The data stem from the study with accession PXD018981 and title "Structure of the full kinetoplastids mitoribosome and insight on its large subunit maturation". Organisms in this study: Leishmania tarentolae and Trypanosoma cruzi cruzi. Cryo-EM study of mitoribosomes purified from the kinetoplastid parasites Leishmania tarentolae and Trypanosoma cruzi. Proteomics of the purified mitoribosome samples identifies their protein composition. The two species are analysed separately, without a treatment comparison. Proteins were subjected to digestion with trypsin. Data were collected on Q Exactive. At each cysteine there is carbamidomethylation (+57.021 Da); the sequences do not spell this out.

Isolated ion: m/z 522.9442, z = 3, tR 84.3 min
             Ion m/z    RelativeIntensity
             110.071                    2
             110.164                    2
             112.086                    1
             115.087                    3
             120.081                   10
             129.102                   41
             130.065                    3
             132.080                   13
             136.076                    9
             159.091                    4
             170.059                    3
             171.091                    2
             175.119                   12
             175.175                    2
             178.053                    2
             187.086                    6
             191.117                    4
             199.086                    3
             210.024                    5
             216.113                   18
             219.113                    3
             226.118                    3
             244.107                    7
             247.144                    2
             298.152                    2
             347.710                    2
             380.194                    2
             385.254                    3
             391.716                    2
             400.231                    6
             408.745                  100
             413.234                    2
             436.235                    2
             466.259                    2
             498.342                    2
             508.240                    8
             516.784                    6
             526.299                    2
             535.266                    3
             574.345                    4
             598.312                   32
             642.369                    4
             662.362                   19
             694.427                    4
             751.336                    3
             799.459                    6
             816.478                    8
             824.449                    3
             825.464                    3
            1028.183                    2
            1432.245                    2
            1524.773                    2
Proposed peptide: GWKYTDPQFIRR (prob. 0.99)
Error: +0.3 ppm
Share of listed intensity explained: 67%
Backbone bonds with an ion: 6 of 11
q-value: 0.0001
From protein: Putative ribosomal protein L13 (C3747_29g191, A0A2V2VUQ5)
Protein's organism: Trypanosoma cruzi
Observed mass: 1565.811 Da
Fragment annotation: [(175.119, "y1"), (816.478, "y6"), (408.745, "y6++"), (466.259, "y7++"), (516.784, "y8++"), (598.312, "y9++"), (662.362, "y10++"), (244.107, "b2"), (535.266, "b4"), (751.336, "b6"), (574.345, "y4-NH3"), (799.459, "y6-NH3"), (400.231, "y6-NH3++"), (216.113, "a2"), (226.118, "internal PQ"), (508.240, "internal KYTD"), (642.369, "internal PQFIR"), (112.086, "imm. R-NH3"), (120.081, "imm. F"), (136.076, "imm. Y"), (159.091, "imm. W")]